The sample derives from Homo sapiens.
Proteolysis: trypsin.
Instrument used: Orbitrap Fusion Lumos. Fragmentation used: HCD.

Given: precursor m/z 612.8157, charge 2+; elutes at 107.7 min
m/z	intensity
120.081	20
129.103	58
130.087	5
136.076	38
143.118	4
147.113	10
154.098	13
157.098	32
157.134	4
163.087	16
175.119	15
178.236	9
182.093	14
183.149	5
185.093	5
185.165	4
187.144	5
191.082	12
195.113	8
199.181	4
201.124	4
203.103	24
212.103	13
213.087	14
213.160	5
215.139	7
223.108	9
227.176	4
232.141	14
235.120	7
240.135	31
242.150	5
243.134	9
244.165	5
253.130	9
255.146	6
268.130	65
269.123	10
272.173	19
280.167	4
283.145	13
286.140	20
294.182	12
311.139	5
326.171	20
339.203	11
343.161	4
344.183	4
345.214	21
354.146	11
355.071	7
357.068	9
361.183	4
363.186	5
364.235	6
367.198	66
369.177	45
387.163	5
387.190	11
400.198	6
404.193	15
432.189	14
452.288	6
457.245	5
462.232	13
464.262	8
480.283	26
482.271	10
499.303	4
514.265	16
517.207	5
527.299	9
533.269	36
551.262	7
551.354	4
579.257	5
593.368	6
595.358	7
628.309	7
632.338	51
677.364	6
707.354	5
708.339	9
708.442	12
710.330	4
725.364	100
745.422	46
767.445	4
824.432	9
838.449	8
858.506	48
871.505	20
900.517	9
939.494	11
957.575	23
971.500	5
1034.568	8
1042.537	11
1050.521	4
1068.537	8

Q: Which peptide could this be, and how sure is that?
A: (carb)-IETIPNGYFK
Conf.: 90%
Could also be: none

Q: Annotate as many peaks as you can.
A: 147.11 [y1 +K]; 294.18 [y2 +F]; 457.25 [y3 +Y]; 514.27 [y4 +G]; 628.31 [y5 +N]; 725.36 [y6 +P]; 363.19 [y6 2+]; 838.45 [y7 +I]; 939.49 [y8 +T]; 1068.54 [y9 +E]; 157.10 [b1 +(carb)-I]; 286.14 [b2 +E]; 387.19 [b3 +T]; 130.09 [y1-NH3]; 708.34 [y6-NH3]; 1050.52 [y9-H2O]; 268.13 [b2-H2O]; 369.18 [b3-H2O]; 129.10 [a1]; 269.12 [int(PNG)]; 326.17 [int(ETI-H2O)]; 344.18 [int(ETI)]; 432.19 [int(PNGY)]; 579.26 [int(PNGYF)]; 120.08 [imm(F)]; 136.08 [imm(Y)]

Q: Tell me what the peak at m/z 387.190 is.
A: Ion b3 is the peak at m/z 387.190: the first 3 residues (IET), charge 1+.